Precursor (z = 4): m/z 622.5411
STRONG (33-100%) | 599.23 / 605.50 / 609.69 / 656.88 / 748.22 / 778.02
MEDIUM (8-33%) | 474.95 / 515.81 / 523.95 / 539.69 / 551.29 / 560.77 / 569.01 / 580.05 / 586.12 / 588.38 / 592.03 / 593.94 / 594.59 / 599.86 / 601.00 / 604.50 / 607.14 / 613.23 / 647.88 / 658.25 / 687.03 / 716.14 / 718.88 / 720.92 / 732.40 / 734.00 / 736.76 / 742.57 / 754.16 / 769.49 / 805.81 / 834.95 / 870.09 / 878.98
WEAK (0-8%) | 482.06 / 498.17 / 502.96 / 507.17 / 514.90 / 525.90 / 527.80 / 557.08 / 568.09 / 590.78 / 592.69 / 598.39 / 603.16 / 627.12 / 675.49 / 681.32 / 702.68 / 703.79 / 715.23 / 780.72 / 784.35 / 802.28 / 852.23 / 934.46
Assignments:
599.23	y11^2+
656.88	y12^2+ +D
720.92	y13^2+ +Q
778.02	y14^2+ +N
834.95	y15^2+ +N
603.16	b6
732.40	b7 +E
588.38	b11^2+
802.28	b8-17
Peptide candidates: {"LNNSSSESNNQDSGQLDHTKPSK": "near certain"}
Mods: none
Matched intensity: 26%
Backbone bonds with an ion: 7 of 22
Stretches of unproven order: L1-S6, S13-K23

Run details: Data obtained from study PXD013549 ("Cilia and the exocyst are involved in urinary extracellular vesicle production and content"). The origin of the sample is Canis lupus familiaris. The protein sample was treated with trypsin for digestion. Acquisition instrument: LTQ Orbitrap Elite. Low-resolution MS/MS; allow 0.5 m/z on fragment masses.